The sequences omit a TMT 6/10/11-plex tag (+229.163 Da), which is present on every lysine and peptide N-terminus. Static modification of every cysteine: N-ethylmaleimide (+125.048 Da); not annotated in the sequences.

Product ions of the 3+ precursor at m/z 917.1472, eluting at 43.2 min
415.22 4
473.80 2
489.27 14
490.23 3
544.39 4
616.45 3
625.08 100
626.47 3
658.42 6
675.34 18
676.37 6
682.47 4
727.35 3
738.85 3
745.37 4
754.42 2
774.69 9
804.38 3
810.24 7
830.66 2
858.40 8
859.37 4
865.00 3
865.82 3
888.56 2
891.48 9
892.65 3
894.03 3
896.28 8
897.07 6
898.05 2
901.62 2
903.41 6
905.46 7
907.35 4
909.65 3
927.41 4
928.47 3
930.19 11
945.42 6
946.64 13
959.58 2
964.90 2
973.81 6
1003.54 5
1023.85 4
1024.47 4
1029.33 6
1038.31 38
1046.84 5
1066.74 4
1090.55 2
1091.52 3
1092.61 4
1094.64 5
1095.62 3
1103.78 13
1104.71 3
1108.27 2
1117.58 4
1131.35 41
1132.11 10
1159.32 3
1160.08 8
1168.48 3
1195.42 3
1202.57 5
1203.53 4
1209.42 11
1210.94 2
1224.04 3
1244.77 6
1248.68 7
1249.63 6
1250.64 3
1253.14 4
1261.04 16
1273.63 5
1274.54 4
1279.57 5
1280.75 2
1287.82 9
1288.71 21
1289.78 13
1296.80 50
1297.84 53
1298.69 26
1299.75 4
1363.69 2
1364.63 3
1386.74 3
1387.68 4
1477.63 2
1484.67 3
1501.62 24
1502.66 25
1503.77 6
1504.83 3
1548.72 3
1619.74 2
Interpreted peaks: 489.27 is y5, 675.34 is y7, 804.38 is y8, 891.48 is y9, 1248.68 is y10, 625.08 is y10++, 1363.69 is y11, 682.47 is y11++, 738.85 is y12++, 774.69 is y13++, 946.64 is y16++, 1103.78 is y19++, 544.39 is b3, 745.37 is b5, 858.40 is b6, 945.42 is b7, 1202.57 is b9, 1273.63 is b10, 1386.74 is b11, 1501.62 is b12, 930.19 is b13++, 1038.31 is b15++, 1160.08 is b18++, 1209.42 is b19++, 1244.77 is b20++, 727.35 is b5-H2O, 927.41 is b7-H2O, 1131.35 is b17++ or b8, 490.23 is y5 isotope, 676.37 is y7 isotope, 859.37 is b6 isotope, 892.65 is y9 isotope, 1203.53 is b9 isotope, 1249.63 is y10 isotope, 1274.54 is b10 isotope, 1502.66 is b12 isotope
Best hit: GQENSLSWAALDKSEGEGVASR
Confidence in the match: 99%
Mods: only the fixed ones; Chemical formula: C111[13C]8H191N31[15N]2O41; Calculated monoisotopic mass: 2748.4084 Da; Precursor mass error: +4.1 ppm; Share of listed intensity explained: 52%; Bond coverage: 15 of 21; Protein: 5'-3' exoribonuclease 1 (Xrn1, P97789); Residues: 392-413; Taxon: Mus musculus

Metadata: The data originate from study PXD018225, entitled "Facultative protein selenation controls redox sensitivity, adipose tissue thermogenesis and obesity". This one is from Mus musculus. Proteolytic enzyme: trypsin. Mass spectrometer: LTQ Orbitrap Velos. Fragmentation method: CID. Low-resolution MS/MS; allow 0.5 m/z on fragment masses.